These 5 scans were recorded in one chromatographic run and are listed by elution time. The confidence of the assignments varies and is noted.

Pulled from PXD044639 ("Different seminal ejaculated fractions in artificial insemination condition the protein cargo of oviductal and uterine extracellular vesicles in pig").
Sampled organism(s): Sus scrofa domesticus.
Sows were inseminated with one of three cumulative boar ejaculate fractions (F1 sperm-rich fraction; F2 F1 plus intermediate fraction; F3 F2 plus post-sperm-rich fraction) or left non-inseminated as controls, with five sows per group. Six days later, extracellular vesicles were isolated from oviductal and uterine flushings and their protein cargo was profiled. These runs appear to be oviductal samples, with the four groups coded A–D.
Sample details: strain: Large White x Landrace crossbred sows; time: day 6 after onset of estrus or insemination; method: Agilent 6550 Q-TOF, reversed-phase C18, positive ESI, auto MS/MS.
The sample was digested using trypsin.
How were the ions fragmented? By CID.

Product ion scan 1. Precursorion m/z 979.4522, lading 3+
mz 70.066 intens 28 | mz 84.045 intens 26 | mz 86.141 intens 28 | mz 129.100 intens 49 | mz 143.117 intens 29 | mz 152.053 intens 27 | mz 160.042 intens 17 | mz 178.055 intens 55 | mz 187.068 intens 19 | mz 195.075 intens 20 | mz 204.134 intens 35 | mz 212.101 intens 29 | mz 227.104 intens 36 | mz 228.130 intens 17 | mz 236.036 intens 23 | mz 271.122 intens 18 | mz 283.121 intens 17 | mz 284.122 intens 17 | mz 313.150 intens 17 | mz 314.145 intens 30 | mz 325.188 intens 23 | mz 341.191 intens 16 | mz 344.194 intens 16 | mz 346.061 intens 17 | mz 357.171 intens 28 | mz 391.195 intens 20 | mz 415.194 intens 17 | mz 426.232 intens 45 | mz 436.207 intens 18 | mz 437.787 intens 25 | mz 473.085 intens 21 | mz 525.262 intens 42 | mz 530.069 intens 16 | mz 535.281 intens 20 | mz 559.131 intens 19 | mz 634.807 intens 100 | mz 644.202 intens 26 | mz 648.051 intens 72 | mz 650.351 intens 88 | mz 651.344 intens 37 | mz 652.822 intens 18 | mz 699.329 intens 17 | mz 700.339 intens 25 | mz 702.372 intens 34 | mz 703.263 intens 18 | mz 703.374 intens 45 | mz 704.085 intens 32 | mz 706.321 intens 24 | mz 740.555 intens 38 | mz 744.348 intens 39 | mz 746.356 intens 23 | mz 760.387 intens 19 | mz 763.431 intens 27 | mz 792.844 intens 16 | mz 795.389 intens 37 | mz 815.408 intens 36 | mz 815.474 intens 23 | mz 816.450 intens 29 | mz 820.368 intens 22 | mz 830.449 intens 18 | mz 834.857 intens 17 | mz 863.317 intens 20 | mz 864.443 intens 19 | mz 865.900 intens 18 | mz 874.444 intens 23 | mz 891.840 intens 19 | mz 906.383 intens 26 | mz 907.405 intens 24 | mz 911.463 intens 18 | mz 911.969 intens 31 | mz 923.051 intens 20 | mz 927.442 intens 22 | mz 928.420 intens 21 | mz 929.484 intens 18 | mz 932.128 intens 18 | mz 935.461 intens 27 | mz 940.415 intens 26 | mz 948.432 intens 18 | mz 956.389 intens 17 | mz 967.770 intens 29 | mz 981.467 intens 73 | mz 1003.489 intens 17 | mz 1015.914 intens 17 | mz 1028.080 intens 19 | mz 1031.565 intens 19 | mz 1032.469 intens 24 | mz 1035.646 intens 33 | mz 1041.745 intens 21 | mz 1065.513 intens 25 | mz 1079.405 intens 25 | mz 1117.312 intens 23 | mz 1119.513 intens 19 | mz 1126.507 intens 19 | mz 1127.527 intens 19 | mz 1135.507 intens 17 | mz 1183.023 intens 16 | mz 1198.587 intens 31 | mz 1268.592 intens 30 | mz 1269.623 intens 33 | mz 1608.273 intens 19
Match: VAGESQ[Deamidated]KPAEEPEGEEPNLEAGPEAADGK
Est. probability: 45%
Also possible: VAGESQKPAEEPEGEEPNLEAGPEAADGK at M+1, probability 5%
The extra dalton could be deamidation or an isotope peak.
Marked peaks, assuming the first:
imm(P) 70.07
imm(E-H2O) 84.05
a2 143.12
y2 204.13
b3 228.13
b4 357.17
b8-NH3++ 391.20
y13++ 634.81
y14++ 699.33
y8 744.35
b16++ 834.86
b18++ 940.42
b10-NH3 981.47
b11 1127.53
y13 1268.59

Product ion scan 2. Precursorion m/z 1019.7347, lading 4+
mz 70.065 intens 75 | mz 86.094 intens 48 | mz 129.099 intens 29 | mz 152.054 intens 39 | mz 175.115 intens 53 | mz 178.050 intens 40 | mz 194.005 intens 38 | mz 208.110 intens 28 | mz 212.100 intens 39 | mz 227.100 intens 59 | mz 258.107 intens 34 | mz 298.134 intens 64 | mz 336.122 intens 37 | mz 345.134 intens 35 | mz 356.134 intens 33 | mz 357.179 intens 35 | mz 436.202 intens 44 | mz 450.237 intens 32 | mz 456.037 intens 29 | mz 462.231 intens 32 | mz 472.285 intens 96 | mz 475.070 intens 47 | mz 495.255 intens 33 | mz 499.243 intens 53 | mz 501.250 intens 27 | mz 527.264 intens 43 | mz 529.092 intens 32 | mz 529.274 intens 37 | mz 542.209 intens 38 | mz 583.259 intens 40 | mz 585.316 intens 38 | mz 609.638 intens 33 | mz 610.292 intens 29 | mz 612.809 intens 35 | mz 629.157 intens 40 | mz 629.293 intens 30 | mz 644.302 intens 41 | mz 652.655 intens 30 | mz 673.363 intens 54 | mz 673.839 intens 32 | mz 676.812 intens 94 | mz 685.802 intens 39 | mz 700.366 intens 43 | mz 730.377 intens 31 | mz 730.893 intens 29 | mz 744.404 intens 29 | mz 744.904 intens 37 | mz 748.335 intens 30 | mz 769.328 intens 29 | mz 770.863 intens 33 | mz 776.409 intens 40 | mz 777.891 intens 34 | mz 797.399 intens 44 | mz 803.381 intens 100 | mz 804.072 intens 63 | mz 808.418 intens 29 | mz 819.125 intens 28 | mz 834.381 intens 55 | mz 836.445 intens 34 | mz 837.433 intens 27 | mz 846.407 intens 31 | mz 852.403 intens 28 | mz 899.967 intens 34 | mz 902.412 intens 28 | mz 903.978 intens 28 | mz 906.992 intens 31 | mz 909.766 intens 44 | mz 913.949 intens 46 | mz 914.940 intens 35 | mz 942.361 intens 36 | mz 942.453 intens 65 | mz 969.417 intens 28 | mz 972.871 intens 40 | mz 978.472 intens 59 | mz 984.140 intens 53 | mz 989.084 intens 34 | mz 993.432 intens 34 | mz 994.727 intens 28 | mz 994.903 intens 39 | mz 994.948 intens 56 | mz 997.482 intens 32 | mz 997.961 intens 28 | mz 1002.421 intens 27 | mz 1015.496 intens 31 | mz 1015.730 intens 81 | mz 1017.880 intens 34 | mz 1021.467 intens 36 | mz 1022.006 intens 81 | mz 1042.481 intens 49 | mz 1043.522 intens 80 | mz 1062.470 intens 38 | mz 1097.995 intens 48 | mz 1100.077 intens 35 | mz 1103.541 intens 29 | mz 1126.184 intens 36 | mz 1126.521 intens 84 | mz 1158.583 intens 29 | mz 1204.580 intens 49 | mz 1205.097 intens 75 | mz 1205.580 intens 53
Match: unassigned

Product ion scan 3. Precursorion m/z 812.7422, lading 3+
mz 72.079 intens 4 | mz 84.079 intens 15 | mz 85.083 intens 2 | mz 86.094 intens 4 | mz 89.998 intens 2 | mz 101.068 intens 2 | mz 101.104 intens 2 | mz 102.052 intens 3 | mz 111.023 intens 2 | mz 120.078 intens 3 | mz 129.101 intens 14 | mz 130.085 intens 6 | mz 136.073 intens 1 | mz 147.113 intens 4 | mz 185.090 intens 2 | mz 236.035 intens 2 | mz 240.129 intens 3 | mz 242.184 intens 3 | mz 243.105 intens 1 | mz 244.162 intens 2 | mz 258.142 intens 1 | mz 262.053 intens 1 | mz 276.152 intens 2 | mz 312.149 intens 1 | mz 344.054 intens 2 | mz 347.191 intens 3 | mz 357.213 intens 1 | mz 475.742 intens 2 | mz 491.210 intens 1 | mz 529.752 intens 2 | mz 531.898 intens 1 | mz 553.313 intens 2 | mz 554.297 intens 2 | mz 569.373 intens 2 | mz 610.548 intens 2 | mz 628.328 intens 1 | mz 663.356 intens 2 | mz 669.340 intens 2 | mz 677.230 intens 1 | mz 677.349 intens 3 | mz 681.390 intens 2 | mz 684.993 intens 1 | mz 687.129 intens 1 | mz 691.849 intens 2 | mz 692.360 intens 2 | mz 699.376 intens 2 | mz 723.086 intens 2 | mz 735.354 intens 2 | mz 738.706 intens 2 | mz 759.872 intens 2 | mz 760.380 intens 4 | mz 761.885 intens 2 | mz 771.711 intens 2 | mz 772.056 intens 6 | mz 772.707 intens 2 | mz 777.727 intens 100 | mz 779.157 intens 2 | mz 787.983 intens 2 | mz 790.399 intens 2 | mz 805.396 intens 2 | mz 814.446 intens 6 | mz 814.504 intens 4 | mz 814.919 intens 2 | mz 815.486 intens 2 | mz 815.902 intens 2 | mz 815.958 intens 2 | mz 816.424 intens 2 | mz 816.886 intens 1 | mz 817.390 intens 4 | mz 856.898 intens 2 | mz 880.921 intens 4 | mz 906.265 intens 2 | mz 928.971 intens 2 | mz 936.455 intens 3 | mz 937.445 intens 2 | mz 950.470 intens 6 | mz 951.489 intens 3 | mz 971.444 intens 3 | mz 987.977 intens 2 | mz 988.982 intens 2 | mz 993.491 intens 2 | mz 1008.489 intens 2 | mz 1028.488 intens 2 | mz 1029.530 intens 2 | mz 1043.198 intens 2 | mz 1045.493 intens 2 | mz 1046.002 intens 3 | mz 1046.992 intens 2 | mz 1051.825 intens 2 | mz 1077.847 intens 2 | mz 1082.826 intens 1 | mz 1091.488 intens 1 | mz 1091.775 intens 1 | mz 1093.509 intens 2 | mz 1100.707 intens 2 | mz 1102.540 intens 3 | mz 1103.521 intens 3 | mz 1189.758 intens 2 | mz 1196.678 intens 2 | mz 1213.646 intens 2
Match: KLDTLQNENEM[Carbamidomethyl]LPTYEIAEK
Est. probability: 25%
Marked peaks:
imm(K-NH3) 84.08
imm(K-NH3) iso1 85.08
imm(L/I) 86.09
y1-H2O 129.10
y1-NH3 130.09
imm(Y) 136.07
y1 147.11
b2 242.18
y2-H2O 258.14
y2 276.15
y3 347.19
b3 357.21
y8++ 475.74
b6-H2O 681.39
y6-NH3 735.35
y8 950.47
b16++ 988.98
b17++ 1045.49
b17++ iso1 1046.00

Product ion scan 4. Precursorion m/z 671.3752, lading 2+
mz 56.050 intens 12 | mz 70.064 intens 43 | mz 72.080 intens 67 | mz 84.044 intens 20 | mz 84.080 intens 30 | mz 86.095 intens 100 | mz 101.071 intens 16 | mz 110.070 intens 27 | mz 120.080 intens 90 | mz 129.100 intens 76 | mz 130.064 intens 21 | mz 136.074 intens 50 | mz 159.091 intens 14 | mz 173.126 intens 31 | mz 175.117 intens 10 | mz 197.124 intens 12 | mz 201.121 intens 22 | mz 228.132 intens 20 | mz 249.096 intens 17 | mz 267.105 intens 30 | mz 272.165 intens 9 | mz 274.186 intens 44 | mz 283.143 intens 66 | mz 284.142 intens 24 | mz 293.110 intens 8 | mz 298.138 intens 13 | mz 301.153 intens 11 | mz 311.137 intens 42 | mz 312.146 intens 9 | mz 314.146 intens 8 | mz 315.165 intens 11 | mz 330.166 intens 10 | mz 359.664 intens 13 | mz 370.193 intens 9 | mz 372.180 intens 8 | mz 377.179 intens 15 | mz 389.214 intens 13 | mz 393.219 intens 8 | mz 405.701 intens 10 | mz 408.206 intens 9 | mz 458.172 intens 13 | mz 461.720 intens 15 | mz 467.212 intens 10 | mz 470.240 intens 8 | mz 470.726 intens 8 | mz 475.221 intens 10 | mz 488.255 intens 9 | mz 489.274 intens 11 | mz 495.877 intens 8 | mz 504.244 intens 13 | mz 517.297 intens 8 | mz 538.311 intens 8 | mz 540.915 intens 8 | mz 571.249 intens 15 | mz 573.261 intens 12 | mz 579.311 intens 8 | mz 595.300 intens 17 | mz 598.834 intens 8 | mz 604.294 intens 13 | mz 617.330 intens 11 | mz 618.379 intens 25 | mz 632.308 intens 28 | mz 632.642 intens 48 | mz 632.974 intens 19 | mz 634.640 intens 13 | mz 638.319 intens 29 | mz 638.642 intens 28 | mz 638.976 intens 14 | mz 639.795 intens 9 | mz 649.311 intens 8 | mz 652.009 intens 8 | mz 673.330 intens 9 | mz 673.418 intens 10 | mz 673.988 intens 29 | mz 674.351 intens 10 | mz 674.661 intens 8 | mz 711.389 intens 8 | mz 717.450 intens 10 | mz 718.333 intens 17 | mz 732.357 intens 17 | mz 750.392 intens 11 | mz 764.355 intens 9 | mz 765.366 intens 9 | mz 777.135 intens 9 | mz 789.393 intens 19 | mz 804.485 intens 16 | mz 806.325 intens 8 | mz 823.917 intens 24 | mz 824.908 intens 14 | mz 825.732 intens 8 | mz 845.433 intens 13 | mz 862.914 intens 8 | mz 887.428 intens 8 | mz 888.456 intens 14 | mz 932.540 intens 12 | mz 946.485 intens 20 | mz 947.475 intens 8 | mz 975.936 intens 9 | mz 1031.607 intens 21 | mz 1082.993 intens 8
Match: YFVQSVLTVSAK
Est. probability: 70%
Marked peaks:
imm(V) 72.08
imm(Q-NH3) 84.04
imm(K-NH3) 84.08
imm(L/I) 86.10
imm(Q) 101.07
imm(F) 120.08
imm(Y) 136.07
y2-NH3 201.12
a2 283.14
b2 311.14
internal-VQS 315.17
y6 618.38
y7 717.45
y8 804.49
y9 932.54
y10 1031.61

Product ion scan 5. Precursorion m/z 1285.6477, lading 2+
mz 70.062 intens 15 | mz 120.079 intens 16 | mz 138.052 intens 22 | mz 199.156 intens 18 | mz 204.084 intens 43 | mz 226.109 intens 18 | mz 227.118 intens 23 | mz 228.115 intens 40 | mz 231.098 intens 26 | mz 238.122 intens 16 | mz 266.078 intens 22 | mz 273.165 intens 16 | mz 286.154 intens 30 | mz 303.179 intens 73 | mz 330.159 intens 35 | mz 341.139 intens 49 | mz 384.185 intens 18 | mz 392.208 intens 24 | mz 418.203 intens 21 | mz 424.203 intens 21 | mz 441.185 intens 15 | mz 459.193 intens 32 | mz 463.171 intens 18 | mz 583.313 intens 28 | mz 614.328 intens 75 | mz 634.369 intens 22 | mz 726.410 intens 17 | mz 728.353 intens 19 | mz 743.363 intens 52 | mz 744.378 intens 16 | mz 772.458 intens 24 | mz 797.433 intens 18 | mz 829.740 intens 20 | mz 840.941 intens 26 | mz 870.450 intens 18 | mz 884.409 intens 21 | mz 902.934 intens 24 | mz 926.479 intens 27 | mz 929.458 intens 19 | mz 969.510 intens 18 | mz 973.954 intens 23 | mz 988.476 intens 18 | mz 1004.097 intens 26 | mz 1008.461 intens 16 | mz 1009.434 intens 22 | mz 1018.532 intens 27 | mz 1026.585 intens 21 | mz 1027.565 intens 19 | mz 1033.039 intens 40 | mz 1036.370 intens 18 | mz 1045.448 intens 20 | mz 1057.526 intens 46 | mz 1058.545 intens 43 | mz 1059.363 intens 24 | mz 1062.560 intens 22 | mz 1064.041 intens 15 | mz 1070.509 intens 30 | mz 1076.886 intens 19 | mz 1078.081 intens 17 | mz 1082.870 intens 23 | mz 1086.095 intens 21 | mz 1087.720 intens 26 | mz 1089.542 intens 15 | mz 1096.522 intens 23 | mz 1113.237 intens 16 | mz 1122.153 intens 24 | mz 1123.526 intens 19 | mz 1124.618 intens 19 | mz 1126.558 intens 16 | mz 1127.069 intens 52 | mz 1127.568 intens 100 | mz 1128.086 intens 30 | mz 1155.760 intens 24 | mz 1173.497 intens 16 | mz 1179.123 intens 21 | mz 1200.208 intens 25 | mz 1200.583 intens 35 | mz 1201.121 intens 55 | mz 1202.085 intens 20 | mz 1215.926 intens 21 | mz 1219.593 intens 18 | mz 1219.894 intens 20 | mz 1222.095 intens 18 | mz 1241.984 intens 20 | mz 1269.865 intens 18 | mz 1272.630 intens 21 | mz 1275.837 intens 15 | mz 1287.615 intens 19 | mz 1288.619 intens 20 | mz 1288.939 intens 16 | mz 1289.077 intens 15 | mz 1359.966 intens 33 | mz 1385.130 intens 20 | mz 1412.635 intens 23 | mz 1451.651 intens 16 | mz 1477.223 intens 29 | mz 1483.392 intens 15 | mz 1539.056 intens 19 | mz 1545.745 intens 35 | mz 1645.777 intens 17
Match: AVFPQN[Deamidated]GLVVSSVDVQSVEPVDQR
Est. probability: 35%
Marked peaks:
imm(F) 120.08
y2-NH3 286.15
y2 303.18
y3 418.20
y5 614.33
y6 743.36
y8 929.46
y9 1057.53
y21++ 1127.07
y21++ iso1 1127.57
y22++ 1200.58